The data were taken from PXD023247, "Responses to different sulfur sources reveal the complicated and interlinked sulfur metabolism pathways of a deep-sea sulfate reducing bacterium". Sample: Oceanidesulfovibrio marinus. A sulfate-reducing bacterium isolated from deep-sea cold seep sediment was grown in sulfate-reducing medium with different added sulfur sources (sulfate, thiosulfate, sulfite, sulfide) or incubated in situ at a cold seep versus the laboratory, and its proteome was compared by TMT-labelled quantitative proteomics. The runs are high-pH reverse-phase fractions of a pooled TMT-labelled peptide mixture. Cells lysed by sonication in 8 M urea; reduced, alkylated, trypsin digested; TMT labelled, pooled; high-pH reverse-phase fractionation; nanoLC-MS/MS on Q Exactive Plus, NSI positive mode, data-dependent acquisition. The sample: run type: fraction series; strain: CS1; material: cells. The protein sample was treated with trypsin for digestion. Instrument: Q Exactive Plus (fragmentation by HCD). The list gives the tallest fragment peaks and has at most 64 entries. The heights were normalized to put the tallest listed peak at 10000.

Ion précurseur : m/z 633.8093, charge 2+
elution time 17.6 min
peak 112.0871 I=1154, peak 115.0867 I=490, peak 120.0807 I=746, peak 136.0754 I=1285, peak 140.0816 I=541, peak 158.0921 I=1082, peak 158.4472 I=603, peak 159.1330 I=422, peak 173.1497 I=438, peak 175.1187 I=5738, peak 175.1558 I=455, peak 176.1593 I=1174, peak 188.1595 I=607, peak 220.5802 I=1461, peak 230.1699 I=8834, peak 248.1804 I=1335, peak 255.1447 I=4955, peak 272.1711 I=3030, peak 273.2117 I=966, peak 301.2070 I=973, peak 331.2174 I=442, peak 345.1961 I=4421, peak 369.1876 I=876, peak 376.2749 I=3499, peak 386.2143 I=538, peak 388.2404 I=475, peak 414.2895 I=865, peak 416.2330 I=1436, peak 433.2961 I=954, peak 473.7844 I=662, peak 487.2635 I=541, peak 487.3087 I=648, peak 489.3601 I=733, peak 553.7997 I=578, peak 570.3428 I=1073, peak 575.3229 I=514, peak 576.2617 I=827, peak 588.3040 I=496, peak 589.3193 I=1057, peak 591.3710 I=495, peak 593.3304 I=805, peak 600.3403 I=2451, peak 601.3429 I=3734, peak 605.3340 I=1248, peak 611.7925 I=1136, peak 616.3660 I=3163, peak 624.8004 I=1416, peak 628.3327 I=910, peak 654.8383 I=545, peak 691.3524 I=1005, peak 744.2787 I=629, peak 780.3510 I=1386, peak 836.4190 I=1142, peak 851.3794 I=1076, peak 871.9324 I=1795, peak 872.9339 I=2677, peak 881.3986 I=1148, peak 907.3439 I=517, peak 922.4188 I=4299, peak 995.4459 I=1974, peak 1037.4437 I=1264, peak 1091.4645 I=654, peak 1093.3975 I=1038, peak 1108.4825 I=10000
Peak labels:
- 230.1699: intact tag
- 175.1187: y_1
- 255.1447: y_2-NH3
- 345.1961: b_1
- 922.4188: y_8
- 272.1711: y_2
- 995.4459: b_7
- 416.2330: b_2
- 624.8004: precursor-H2O++
- 780.3510: b_5
- 112.0871: imm R-NH3
- 881.3986: b_6
- 158.0921: y_1-NH3
- 851.3794: y_7
- 691.3524: y_6
- 369.1876: y_3-NH3
- 576.2617: b_3
- 120.0807: imm F
- 487.2635: y_4
- 386.2143: y_3
- 388.2404: a_2
Likeliest peptide: (tmt)-DAC(cam)GFTNPR (0.99)
Formula: C50[13C]4H84N15[15N]O17S
Calculated monoisotopic mass: 1265.6026 Da
Error: +1.2 ppm
Intensity explained: 45%
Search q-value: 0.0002
Source protein: Iron-containing alcohol dehydrogenase (DQK91_21595, A0A6P1Z9T4)
Taxon: Oceanidesulfovibrio marinus
Residues the ladder does not order: G4-F5